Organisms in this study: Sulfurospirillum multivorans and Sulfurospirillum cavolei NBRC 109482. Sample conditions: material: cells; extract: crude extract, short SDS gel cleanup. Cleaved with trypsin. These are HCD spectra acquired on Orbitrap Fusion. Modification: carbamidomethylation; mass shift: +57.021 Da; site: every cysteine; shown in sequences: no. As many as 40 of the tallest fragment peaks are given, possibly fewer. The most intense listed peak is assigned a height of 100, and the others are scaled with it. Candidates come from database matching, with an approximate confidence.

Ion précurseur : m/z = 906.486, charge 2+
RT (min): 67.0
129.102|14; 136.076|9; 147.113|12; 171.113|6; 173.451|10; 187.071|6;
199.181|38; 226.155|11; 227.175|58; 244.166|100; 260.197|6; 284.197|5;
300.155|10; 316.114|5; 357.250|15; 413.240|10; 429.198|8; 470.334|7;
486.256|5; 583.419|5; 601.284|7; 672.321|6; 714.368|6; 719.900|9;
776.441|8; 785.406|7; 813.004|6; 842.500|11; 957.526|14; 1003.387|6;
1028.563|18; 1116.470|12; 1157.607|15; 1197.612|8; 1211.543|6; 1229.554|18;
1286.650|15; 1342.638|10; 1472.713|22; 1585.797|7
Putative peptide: ILLGEEEADSGDILIPK (confident)
Molecular formula: C80H134N18O29
Calculated monoisotopic mass: 1810.9564 Da
Explained intensity: 81%
Cleavages seen: 12 of 16
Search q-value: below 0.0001
Protein match: ABC transporter, ATP-binding protein (SMUL_1355, A0AA86AL48)
Residues: 46-62
Species: Sulfurospirillum multivorans
Observed mass: 1810.957 Da
Explained peaks: y2 at 244.166, b2 at 227.175, a2 at 199.181, y14 at 1472.713, y10 at 1028.563, b12 at 1229.554, y11 at 1157.607, y3 at 357.250, y12 at 1286.650, y1-H2O at 129.102, y9 at 957.526, y1 at 147.113, y8 at 842.500, y2-H2O at 226.155, b13 at 1342.638, int. LGE at 300.155, y8-NH3++ at 413.240, int. LGEE at 429.198, y15 at 1585.797, y4 at 470.334, int. LG at 171.113, b12-H2O at 1211.543, int. GE at 187.071, y5 at 583.419, int. GEE at 316.114, int. LLG at 284.197